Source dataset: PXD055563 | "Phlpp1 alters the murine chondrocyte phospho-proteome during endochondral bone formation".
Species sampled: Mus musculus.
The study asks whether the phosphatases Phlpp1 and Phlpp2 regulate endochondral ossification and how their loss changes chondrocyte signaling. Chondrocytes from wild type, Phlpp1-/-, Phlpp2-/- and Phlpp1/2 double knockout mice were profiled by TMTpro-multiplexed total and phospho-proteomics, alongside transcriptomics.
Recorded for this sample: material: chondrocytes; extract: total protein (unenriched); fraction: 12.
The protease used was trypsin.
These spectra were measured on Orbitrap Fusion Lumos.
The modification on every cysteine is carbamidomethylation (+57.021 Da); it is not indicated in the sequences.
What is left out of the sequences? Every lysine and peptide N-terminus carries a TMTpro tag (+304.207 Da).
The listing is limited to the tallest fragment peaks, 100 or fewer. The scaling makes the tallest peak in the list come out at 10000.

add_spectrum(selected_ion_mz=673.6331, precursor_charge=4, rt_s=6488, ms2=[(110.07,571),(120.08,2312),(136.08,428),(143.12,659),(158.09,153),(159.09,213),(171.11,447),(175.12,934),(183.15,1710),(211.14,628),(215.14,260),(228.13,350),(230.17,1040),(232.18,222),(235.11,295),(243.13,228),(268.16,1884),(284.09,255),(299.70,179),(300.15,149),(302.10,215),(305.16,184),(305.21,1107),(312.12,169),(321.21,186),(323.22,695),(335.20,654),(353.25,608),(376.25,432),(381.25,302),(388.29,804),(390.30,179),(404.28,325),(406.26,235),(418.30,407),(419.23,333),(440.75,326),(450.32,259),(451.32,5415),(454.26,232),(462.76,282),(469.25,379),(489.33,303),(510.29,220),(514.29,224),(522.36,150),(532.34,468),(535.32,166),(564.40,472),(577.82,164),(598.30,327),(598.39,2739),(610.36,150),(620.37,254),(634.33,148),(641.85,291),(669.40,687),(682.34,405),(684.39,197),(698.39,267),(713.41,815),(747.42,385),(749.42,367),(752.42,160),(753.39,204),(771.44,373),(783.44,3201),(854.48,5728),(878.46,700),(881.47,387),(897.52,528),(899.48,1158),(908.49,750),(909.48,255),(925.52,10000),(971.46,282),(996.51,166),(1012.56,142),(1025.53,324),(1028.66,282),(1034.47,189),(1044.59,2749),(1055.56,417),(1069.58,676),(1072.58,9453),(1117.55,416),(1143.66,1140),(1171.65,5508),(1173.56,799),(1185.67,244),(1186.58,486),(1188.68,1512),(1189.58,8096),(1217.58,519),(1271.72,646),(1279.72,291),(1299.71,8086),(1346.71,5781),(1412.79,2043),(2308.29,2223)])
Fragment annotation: 451.32 [y1] | 598.39 [y2] | 299.70 [y2(2+)] | 713.41 [y3] | 899.48 [y5] | 1012.56 [y6] | 1069.58 [y7] | 1279.72 [y9] | 418.30 [b1] | 532.34 [b2] | 669.40 [b3] | 335.20 [b3(2+)] | 783.44 [b4] | 854.48 [b5] | 925.52 [b6] | 1072.58 [b7] | 1171.65 [b8] | 1299.71 [b9] | 1412.79 [b10] | 752.42 [y4-18] | 881.47 [y5-18] | 419.23 [b5-17(2+)] | 908.49 [b6-17] | 454.26 [b6-18(2+)] | 1055.56 [b7-17] | 577.82 [b8-17(2+)] | 641.85 [b9-17(2+)] | 698.39 [b10-17(2+)] | 390.30 [a1] | 897.52 [a6] | 1044.59 [a7] | 1143.66 [a8] | 1271.72 [a9] | 143.12 [internal IG-28] | 171.11 [internal IG] | 183.15 [internal IP-28] | 211.14 [internal IP] | 215.14 [internal LE-28] | 228.13 [internal VQ] | 243.13 [internal LE] | 268.16 [internal PIG] | 284.09 [internal EGD-18] | 300.15 [internal GLE] | 302.10 [internal EGD] | 381.25 [internal IPIG] | 510.29 [internal PIGLE] | 110.07 [Imm-H] | 120.08 [Imm-F] | 305.21 [tag ion]
Sequence: LNHNAAFVQIPIGLEGDFK [99%]
Theoretical neutral mass: 2690.5041 Da
Explained intensity: 69%
Bond coverage: 16 of 18
From protein: Elongation factor G, mitochondrial (Gfm1, Q8K0D5)
Location: 195-213
Observed mass: 2690.503 Da
Order not fixed by the main ion series: P11-I12, E15-G16
Probable second peptide in the scan: ALMEEFFR (2+), giving 175.12 [y1] | 469.25 [y3] | 489.33 [b2] | 598.30 [y4] | 620.37 [b3] | 749.42 [b4] | 878.46 [b5] | 971.46 [y7] | 1025.53 [b6]